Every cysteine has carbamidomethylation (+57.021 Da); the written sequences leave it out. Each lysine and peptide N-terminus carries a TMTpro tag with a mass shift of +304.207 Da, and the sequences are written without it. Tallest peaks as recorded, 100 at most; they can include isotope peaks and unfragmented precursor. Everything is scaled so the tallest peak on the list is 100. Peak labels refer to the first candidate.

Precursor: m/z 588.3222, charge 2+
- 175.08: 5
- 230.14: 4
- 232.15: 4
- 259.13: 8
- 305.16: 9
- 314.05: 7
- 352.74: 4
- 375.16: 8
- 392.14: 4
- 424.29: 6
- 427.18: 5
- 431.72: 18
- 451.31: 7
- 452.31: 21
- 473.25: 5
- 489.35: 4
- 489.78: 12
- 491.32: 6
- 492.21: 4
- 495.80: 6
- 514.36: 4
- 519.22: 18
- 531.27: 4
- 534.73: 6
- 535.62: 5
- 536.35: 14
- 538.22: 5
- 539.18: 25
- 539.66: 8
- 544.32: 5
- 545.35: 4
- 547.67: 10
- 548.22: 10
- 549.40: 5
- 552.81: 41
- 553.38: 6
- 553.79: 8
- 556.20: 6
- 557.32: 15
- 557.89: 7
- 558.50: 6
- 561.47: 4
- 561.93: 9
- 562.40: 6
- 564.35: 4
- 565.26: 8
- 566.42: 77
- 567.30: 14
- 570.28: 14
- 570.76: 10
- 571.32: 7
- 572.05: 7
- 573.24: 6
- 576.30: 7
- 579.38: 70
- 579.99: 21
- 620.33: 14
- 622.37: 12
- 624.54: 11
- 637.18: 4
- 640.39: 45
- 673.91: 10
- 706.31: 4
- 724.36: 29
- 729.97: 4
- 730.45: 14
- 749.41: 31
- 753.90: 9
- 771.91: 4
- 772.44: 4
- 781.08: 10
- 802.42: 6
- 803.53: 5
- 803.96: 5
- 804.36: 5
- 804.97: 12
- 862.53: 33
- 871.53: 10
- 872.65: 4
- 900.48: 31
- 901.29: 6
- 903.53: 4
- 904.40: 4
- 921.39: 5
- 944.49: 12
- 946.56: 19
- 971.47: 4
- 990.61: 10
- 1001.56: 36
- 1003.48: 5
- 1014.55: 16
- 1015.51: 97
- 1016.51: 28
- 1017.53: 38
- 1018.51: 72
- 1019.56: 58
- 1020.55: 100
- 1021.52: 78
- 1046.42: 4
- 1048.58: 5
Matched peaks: 175.08 is y1; 536.35 is y4; 724.36 is y6; 452.31 is b1; 539.18 is b2; 640.39 is b3; 900.48 is b5; 1001.56 is b6; 259.13 is y2-NH3; 519.22 is y4-NH3; 620.33 is y5-NH3; 706.31 is y6-H2O; 622.37 is b3-H2O; 424.29 is a1; 579.38 is p-H2O++; 901.29 is b5 13C
Candidate: FSTPYTR (95%)
Formula: C48[13C]7H83N11[15N]2O15
Precursor error: -0.7 ppm
Explained intensity: 22%
Bond coverage: 5 of 6
From protein: Acetoacetyl-CoA synthetase (KY5_1122c, A0A291Q302)
Residues: 68-74
Protein's organism: Streptomyces formicae
Neutral mass: 1174.630 Da
Order not fixed by the main ion series: P4-Y5

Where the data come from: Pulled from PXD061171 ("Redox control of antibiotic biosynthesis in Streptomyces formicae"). The sample originates from Streptomyces formicae. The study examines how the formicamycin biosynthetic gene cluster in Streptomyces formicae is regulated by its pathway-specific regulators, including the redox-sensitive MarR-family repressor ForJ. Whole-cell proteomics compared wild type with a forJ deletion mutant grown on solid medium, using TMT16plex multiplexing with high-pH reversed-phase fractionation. Conditions of this sample: material: whole-cell biomass; medium: SFM agar; time: 5 days growth. Proteins were digested with trypsin. Spectra were acquired by CID fragmentation; the instrument was Orbitrap Eclipse. Fragments were measured at unit resolution, so match them within 0.5 m/z.